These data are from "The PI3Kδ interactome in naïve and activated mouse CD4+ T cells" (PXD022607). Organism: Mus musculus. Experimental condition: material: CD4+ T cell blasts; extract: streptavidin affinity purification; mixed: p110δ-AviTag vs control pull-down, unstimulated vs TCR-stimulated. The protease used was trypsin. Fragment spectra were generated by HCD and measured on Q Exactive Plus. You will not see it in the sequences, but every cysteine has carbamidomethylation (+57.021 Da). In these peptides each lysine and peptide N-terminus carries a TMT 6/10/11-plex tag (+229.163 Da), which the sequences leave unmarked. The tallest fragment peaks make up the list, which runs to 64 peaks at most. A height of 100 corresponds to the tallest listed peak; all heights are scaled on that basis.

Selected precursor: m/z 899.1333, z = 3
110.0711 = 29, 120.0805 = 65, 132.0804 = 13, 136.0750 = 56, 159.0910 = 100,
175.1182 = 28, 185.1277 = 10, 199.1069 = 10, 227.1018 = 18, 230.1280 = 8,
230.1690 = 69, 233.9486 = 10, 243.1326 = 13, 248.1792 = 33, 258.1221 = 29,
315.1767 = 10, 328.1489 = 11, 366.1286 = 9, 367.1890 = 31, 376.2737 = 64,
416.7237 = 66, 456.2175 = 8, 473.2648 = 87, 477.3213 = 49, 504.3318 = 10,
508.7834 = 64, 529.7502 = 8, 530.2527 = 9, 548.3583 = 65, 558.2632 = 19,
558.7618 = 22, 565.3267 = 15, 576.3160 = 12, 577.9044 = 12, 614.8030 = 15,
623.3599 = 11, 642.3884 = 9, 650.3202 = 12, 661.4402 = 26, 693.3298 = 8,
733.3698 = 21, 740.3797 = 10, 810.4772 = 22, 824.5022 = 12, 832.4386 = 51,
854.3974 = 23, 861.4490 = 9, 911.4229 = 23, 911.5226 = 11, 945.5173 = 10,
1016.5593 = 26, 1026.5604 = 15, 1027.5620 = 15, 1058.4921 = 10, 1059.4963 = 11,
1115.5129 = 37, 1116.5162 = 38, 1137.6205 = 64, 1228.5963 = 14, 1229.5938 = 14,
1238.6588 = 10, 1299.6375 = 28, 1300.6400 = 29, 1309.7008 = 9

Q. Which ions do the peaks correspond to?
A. 120.0805 is imm(F); 136.0750 is imm(Y); 159.0910 is imm(W); 230.1690 is tag ion; 366.1286 is int. SDY; 376.2737 is y1; 477.3213 is y2; 548.3583 is y3; 576.3160 is b4; 661.4402 is y4; 824.5022 is y5; 854.3974 is b6; 911.4229 is b7; 1026.5604 is y7; 1027.5620 is y7 iso1; 1058.4921 is b8; 1059.4963 is b8 iso1; 1115.5129 is b9; 1116.5162 is b9 iso1; 1228.5963 is b10; 1229.5938 is b10 iso1; 1299.6375 is b11; 1300.6400 is b11 iso1

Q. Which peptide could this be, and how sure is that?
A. GTSTYDGFGLAWAISDYIATK
Estimated confidence: 0.99

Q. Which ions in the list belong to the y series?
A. y1, y2, y3, y4, y5 and y7.

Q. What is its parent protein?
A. DNA mismatch repair protein Msh2 (Msh2, P43247), residues 753 to 773.

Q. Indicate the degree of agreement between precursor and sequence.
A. The deviation from the calculated m/z of 899.1388 is -6.2 ppm.